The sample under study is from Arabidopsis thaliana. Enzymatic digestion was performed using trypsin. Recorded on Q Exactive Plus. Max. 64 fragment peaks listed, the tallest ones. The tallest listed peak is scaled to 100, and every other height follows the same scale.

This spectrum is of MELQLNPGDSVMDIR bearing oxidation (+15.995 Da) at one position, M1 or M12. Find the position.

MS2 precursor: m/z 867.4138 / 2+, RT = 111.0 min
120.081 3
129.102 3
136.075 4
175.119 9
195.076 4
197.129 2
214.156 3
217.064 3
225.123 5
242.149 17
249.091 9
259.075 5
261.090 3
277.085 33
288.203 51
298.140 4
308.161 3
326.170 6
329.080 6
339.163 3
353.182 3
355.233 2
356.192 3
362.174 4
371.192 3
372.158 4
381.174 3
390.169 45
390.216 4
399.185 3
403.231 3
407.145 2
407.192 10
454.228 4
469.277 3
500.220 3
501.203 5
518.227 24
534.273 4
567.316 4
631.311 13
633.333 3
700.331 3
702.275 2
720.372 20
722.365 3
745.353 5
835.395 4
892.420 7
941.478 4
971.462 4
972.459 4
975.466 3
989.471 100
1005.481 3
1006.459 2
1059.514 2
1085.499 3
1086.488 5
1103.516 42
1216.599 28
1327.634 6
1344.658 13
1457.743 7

The position is M1, as in M[Oxidation]ELQLNPGDSVMDIR. When tested against b3 at 390.169, y9 at 989.471 and y10 at 1103.516, the placement at M1 holds and the placement at M12 does not.

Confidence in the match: secure
Ions assigned:
989.471 → y9
288.203 → y2
390.169 → b3
1103.516 → y10
277.085 → b2
1216.599 → y11
518.227 → b4
720.372 → y6
242.149 → int. LQ
631.311 → b5
1344.658 → y12
249.091 → a2
175.119 → y1
892.420 → y8
1457.743 → y13
326.170 → b3-CH4SO
1327.634 → y12-NH3
501.203 → b4-NH3
1086.488 → y10-NH3
745.353 → b6
259.075 → b2-H2O
362.174 → a3
835.395 → y7
534.273 → y4
972.459 → y9-H2O M+1
971.462 → y9-H2O
567.316 → b5-CH4SO
372.158 → b3-H2O
454.228 → b4-CH4SO
403.231 → y3
356.192 → int. QLN
353.182 → int. ELQ-H2O
214.156 → int. LQ-CO
371.192 → int. ELQ
1085.499 → y10-H2O
633.333 → y5
469.277 → int. LQLN
500.220 → b4-H2O
355.233 → int. LQL